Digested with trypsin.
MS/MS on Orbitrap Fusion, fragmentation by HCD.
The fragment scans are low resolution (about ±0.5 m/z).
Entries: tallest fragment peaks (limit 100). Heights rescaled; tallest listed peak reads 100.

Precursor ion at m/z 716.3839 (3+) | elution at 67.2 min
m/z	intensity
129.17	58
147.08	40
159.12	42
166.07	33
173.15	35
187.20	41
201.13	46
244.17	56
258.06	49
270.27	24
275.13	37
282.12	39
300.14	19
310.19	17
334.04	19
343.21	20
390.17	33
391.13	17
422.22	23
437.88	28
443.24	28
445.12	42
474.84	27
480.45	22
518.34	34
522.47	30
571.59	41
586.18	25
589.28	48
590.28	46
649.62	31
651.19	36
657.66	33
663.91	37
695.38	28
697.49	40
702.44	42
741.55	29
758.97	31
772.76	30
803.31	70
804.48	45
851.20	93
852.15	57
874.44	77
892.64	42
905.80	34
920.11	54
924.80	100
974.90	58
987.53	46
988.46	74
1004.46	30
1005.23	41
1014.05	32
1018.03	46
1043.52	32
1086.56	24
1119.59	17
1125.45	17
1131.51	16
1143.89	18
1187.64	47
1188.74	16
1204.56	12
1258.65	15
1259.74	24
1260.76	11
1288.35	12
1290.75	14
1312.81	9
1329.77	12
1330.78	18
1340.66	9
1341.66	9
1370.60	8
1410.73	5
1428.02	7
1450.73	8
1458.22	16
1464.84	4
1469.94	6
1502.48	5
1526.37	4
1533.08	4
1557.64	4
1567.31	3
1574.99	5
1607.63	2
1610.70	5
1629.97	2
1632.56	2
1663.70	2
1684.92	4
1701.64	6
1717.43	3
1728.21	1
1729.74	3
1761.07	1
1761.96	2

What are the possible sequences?
ISVM(ox)GGEQAATVLATIAKDQK
How sure: 0.99
Alternatives: none found

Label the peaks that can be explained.
mz,ion
924.80,y18++
851.20,y17++
874.44,y8
803.31,y7
589.28,y5
1187.64,y11
201.13,b2
987.53,y9
804.48,y7 isotope
702.44,y6
147.08,y1
282.12,b3-H2O
663.91,b14-H2O++
275.13,y2
173.15,a2
518.34,y4
390.17,y3
649.62,y19+++
437.88,y8++
1086.56,y10
300.14,b3
1188.74,y11 isotope
1258.65,y12
1329.77,y13

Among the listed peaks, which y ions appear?
y1, y2, y3, y4, y5, y6, y7, y8, y9, y10, y11, y12, y13, y17, y18 and y19.

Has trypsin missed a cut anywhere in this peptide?
The number of missed sites is 1: after K18.